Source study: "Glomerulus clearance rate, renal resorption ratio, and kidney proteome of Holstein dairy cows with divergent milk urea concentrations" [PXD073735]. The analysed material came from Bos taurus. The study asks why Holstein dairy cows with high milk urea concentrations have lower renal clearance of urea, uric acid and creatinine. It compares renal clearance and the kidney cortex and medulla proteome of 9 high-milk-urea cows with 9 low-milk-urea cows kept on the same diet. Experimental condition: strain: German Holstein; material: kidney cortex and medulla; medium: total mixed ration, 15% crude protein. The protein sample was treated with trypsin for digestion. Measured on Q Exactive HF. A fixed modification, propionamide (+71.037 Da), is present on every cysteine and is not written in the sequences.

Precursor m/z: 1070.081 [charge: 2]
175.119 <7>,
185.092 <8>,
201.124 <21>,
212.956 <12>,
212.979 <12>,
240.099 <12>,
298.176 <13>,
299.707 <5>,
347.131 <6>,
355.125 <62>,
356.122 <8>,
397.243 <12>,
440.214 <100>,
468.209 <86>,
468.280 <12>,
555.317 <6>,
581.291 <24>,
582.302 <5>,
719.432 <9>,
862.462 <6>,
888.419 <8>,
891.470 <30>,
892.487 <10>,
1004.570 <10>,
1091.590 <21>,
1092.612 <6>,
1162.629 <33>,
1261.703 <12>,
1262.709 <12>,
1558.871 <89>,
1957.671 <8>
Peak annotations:
719.432	y7
891.470	y9 +GD
1004.570	y10 +I
1091.590	y11 +S
1162.629	y12 +A
1261.703	y13 +V
1558.871	y16 +PSL
240.099	b2 +(-17.03)-QQ
355.125	b3 +D
468.209	b4 +I
581.291	b5 +I
440.214	a4
185.092	PS internal
201.124	SL internal
298.176	IPS internal
397.243	PSLV internal
468.280	PSLVA internal
555.317	PSLVAS internal
1262.709	y13 isotope
Ranked matches:
1. (-17.03)-QQDIIPSLVASIGDTASSLLK (high, 99%)
Modifications: cyclisation to pyroglutamate on the N-terminus
Calculated monoisotopic mass: 2138.1471 Da
Intensity explained: 86%
Backbone bonds with an ion: 10 of 20
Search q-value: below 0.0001
Protein match: Vacuolar protein sorting 13 homolog C (VPS13C, E1BPX1)
Residues whose order the peaks leave open: Q1-Q2, P6-L8, G13-D14, T15-K21